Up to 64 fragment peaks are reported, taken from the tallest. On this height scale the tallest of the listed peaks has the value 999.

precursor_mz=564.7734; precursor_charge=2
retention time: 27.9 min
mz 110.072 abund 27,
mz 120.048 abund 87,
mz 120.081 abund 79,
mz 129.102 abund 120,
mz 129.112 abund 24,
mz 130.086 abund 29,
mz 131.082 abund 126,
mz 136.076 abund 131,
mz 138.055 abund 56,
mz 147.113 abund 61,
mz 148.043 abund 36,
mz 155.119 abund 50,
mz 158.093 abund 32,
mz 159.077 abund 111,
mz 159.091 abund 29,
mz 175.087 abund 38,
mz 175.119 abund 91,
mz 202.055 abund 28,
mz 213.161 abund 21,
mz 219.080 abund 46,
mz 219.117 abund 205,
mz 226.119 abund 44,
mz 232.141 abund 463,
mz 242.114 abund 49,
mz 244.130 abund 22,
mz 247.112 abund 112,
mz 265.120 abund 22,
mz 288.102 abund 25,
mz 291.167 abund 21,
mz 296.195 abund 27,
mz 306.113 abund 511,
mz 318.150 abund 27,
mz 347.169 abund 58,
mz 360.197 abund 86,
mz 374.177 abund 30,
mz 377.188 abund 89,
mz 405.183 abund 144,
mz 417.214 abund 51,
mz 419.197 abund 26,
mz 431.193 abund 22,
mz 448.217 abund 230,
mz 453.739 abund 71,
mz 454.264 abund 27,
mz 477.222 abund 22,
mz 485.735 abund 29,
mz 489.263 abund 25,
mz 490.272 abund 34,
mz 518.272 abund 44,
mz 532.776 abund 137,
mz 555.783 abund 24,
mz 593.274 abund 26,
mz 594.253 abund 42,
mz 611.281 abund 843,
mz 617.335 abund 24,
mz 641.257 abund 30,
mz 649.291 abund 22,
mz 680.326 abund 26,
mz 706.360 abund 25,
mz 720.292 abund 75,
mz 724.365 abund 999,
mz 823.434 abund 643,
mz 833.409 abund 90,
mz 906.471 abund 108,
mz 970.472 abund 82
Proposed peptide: SAM[Oxidation]VLYTDGR [very strong, 99%]
Molecular formula: C47H77N13O17S
Calculated mass: 1127.5281 Da
Error: +3.7 ppm
Explained intensity: 83%
Backbone bonds with an ion: 8 of 9
Ions assigned:
m/z 131.082: a2+
m/z 136.076: Y immonium
m/z 158.093: y1-NH3+
m/z 159.077: b2+
m/z 175.119: y1+
m/z 213.161: int. VL
m/z 219.080: int. AM[Oxidation]
m/z 219.117: int. M[Oxidation]V-CO
m/z 232.141: y2+
m/z 242.114: b3-CH4SO+
m/z 247.112: int. M[Oxidation]V
m/z 265.120: int. YT
m/z 288.102: b3-H2O+
m/z 306.113: b3+
m/z 318.150: int. AM[Oxidation]V
m/z 347.169: y3+
m/z 360.197: int. M[Oxidation]VL
m/z 377.188: a4+
m/z 405.183: b4+
m/z 431.193: y4-NH3+
m/z 448.217: y4+
m/z 453.739: y8-CH4SO++
m/z 454.264: b5-CH4SO+
m/z 477.222: y8-NH3++
m/z 485.735: y8++
m/z 532.776: p-CH4SO++
m/z 593.274: y5-H2O+
m/z 594.253: y5-NH3+
m/z 611.281: y5+
m/z 617.335: b6-CH4SO+
m/z 706.360: y6-H2O+
m/z 724.365: y6+
m/z 823.434: y7+
m/z 833.409: b8-CH4SO+
m/z 906.471: y8-CH4SO+
m/z 970.472: y8+

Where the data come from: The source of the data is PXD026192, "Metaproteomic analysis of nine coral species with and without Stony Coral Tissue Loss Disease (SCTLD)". Metaproteomic survey of the coral holobiont in nine reef-building coral species sampled as apparently healthy colonies or colonies with Stony Coral Tissue Loss Disease (SCTLD), to find molecular traits of disease progression shared across species. The runs here cover six species. Sample conditions: organism: Colpophyllia natans; material: coral nubbin (tissue with skeleton). Proteins were cut into peptides with trypsin. Analysis was carried out on Orbitrap Fusion Lumos.